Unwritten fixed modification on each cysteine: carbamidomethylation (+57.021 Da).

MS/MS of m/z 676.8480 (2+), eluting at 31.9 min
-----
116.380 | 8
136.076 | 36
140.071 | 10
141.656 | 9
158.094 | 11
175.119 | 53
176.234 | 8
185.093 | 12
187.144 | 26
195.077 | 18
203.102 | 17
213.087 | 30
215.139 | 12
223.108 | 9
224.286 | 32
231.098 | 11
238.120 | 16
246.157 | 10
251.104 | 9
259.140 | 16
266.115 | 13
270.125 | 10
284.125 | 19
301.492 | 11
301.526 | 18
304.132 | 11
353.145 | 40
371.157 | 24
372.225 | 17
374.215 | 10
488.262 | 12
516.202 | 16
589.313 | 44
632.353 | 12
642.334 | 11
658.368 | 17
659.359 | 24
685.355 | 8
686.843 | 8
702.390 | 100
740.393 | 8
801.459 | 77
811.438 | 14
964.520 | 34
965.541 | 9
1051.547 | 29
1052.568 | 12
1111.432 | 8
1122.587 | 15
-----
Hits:
1. ETASYVLTNGAAR (confidence 99%)
Elemental formula: C57H93N17O21
Monoisotopic mass: 1351.6732 Da
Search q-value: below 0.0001
Order not shown by the fragments: E1-T2, L7-T8, G10-A11
Fragment annotation: Imm-Y = 136.08 | y1-NH3 = 158.09 | y1 = 175.12 | int(LT-CO) = 187.14 | a2 = 203.10 | b2-H2O = 213.09 | int(LT) = 215.14 | int(SY-CO) = 223.11 | b2 = 231.10 | y2 = 246.16 | int(SY) = 251.10 | b3-H2O = 284.13 | b4-H2O = 371.16 | y4 = 374.22 | y5 = 488.26 | y7 = 702.39 | y8 = 801.46 | y9 = 964.52 | y10 = 1051.55 | y11 = 1122.59

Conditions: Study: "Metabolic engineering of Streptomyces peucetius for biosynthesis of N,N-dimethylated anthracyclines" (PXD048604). The sample derives from Streptomyces peucetius subsp. caesius. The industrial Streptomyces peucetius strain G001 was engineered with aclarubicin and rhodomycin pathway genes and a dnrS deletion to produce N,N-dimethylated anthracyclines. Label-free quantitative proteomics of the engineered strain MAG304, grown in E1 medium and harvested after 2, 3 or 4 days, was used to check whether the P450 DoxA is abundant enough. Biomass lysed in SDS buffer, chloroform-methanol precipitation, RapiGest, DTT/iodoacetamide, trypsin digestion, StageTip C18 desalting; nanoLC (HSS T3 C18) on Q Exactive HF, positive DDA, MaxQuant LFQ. Peptides were produced with trypsin as the protease. Acquisition: HCD on Q Exactive HF.